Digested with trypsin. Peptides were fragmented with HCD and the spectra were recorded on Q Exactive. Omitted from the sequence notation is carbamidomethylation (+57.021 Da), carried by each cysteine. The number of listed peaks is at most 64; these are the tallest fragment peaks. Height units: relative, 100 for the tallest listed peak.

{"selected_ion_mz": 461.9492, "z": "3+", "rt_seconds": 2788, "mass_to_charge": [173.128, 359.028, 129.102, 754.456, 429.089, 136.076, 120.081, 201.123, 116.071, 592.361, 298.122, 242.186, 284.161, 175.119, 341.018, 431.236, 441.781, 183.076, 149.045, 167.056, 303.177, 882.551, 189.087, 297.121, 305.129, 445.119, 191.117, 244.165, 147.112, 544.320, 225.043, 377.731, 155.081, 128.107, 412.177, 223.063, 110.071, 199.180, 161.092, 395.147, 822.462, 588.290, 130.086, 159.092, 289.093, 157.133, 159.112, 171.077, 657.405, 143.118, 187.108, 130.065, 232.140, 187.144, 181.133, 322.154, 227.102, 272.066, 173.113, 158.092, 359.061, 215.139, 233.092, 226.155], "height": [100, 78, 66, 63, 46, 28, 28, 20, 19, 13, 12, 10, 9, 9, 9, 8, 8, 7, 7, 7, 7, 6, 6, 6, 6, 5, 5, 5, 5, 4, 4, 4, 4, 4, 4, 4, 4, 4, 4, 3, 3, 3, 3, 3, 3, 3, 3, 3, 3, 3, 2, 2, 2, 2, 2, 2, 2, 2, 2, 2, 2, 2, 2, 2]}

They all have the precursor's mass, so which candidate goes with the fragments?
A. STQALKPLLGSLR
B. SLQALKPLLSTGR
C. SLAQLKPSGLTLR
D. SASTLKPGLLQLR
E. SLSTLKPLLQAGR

Result: E, SLSTLKPLLQAGR. Matched b and y ions: 2 for A, 4 for B, 3 for C, 1 for D and 12 for E.

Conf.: very strong
Ions assigned:
175.12 → y1
232.14 → y2
303.18 → y3
431.24 → y4
544.32 → y5
657.41 → y6
754.46 → y7
377.73 → y7++
882.55 → y8
441.78 → y8++
592.36 → y11++
201.12 → b2
158.09 → y1-NH3
173.13 → a2